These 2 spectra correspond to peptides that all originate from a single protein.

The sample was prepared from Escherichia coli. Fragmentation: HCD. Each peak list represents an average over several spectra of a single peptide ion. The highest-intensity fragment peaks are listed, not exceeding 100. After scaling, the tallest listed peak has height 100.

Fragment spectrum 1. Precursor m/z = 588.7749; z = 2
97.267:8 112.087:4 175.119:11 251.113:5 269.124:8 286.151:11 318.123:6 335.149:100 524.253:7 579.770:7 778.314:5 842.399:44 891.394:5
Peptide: ERIAQEDC[Carbamidomethyl]R (0.99)
Explained peaks:
y2 335.149
b7 842.399
y1 175.119
b2 286.151
b2-NH3 269.124
y8^2 524.253
p-H2O^2 579.770
y2-NH3 318.123
y6 778.314
y7 891.394
Imm-R-NH3 112.087

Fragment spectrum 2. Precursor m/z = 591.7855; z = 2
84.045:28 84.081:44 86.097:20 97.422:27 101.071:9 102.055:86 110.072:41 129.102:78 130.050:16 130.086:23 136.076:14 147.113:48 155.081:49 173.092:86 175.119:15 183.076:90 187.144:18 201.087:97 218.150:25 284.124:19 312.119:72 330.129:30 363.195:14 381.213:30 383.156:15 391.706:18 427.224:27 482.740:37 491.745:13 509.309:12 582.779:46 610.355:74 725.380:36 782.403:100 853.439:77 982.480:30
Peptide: EAEAGN[Deamidated]TKYAK (0.99)
Explained peaks:
y7 782.403
b2 201.087
b2-H2O 183.076
a2 173.092
a1 102.055
y1-H2O 129.102
y8 853.439
y5 610.355
b3-H2O 312.119
y1 147.113
p-H2O^2 582.779
Imm-K-NH3 84.081
y9-H2O^2 482.740
y6 725.380
y9 982.480
b3 330.129
y3 381.213
Imm-E-H2O 84.045
y8^2 427.224
y2 218.150
y1-NH3 130.086
y7^2 391.706
b4-H2O 383.156
Imm-Y 136.076
y6^2 363.195
y9^2 491.745
y4 509.309

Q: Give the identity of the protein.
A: Adenylate kinase (adk, P69441).

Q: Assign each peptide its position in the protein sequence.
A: ERIAQEDCR (70-78), EAEAGNTKYAK (185-195).

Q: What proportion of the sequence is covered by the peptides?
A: Coverage = 20/214 residues = 9%.